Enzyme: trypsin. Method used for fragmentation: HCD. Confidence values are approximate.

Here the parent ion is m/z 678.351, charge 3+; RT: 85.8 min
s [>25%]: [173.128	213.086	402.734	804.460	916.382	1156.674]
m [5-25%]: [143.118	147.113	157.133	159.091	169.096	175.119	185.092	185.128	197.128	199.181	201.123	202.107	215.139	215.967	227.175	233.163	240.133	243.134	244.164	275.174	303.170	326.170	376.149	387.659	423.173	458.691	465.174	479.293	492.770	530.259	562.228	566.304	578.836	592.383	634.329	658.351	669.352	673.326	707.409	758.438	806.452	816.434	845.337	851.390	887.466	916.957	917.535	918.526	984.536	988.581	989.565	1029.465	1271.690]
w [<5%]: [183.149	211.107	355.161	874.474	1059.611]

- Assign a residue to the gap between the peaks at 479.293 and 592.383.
  The difference is 113.090, which corresponds to leucine or isoleucine (L/I), residue mass 113.084.

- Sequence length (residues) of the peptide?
  Residues: 18.

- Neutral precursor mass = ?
  Taking the proton mass 1.00728 off the m/z and then multiplying by 3 gives 2032.031 Da.

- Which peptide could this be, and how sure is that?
  SIPDYWDPAALPDLGFKK - almost certain

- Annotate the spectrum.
  147.113 -> y(1); 157.133 -> AL-CO internal; 159.091 -> W immonium; 169.096 -> PA internal; 173.128 -> a(2); 185.092 -> PD-CO internal; 185.128 -> AL internal; 201.123 -> b(2); 213.086 -> PD internal; 240.133 -> PAA internal; 326.170 -> IPD internal; 355.161 -> DPAA internal; 376.149 -> PDY internal; 402.734 -> y(7)^2; 465.174 -> DYW internal; 479.293 -> y(4); 530.259 -> PDLGF internal; 562.228 -> PDYW internal; 578.836 -> y(11)^2; 592.383 -> y(5); 658.351 -> PDLGFK internal; 707.409 -> y(6); 804.460 -> y(7); 916.957 -> y(16)^2; 917.535 -> y(8); 988.581 -> y(9); 1059.611 -> y(10); 1156.674 -> y(11); 1271.690 -> y(12)

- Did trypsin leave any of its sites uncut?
  Yes; the enzyme missed 1, after K17.

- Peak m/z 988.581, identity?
  The peak at m/z 988.581 is the ion y(9), which here means the last 9 residues (ALPDLGFKK), charge 1+.

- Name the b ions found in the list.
  b2.

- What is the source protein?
  Protein mono-ADP-ribosyltransferase PARP12 (Parp12, Q8BZ20), residues 493 to 510.